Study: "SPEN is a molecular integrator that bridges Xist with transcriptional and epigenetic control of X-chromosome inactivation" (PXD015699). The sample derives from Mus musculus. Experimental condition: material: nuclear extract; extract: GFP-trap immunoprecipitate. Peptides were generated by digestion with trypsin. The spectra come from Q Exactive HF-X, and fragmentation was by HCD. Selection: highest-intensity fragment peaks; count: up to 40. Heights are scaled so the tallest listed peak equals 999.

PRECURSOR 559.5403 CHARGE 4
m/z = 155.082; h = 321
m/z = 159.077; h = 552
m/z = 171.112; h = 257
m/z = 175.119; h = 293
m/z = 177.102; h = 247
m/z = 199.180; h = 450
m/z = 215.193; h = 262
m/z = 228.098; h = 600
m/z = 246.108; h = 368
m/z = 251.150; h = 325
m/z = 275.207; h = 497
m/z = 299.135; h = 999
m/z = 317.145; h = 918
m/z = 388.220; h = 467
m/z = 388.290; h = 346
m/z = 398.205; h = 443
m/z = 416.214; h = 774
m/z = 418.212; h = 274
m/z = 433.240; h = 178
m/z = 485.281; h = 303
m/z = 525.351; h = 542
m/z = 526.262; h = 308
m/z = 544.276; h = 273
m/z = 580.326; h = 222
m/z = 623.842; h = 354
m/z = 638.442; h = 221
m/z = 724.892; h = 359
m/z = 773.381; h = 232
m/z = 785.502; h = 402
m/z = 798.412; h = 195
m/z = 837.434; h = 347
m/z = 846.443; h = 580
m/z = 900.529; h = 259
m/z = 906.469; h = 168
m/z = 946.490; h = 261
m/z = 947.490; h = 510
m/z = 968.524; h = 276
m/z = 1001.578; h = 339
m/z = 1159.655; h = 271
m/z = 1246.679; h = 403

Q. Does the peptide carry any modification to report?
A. No.

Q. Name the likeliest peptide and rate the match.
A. TGSAVQPGSGFSGTTDFIHLKK
Certainty: almost certain

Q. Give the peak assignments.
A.
275.21	y2
388.29	y3
525.35	y4
638.44	y5
785.50	y6
900.53	y7
1001.58	y8
1159.66	y10
580.33	y10++
1246.68	y11
623.84	y11++
846.44	y16++
159.08	b2
246.11	b3
317.15	b4
416.21	b5
544.28	b6
837.43	y16-H2O++
228.10	b3-H2O
299.14	b4-H2O
398.21	b5-H2O
526.26	b6-H2O
388.22	a5
155.08	internal-PG
171.11	internal-AV
251.15	internal-IH

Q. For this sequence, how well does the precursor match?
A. The computed m/z is 559.5406; the error is therefore -0.5 ppm.